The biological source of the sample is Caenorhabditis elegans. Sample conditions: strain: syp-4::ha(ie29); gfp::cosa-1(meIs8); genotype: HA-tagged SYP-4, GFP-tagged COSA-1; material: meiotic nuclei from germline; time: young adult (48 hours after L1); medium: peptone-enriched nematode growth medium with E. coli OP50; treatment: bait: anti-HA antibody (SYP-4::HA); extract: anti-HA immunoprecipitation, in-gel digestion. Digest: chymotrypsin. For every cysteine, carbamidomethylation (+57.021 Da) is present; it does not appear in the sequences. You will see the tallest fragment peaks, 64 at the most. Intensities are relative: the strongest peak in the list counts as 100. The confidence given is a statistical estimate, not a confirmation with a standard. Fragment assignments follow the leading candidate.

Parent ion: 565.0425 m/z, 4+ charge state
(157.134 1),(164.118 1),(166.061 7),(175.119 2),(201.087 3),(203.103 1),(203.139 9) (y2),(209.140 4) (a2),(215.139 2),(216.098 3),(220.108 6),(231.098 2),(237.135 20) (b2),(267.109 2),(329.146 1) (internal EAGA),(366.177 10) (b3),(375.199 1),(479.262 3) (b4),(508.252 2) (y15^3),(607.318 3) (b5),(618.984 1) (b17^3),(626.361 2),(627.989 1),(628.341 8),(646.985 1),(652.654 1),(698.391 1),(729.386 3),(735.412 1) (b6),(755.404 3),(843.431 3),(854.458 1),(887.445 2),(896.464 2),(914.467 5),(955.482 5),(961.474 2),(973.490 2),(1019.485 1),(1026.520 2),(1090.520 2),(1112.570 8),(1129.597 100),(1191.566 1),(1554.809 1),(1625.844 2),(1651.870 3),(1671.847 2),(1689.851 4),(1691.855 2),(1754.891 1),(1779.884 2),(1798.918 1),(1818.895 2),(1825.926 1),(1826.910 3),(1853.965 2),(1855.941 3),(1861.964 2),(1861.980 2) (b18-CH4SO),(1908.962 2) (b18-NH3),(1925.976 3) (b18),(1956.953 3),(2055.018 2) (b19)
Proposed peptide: VHEIQKTEAGKKM[+15.9949]TEAGAEAL
Posterior probability: 0.90
PTMs: oxidation on M13
Formula: C95H161N27O34S
Calculated mass: 2256.1420 Da
Precursor error: -0.5 ppm
Explained intensity: 22%
Cleavage: one end was not made by the enzyme
Order not fixed by the main ion series: V1-H2, T7-G17, A20-L21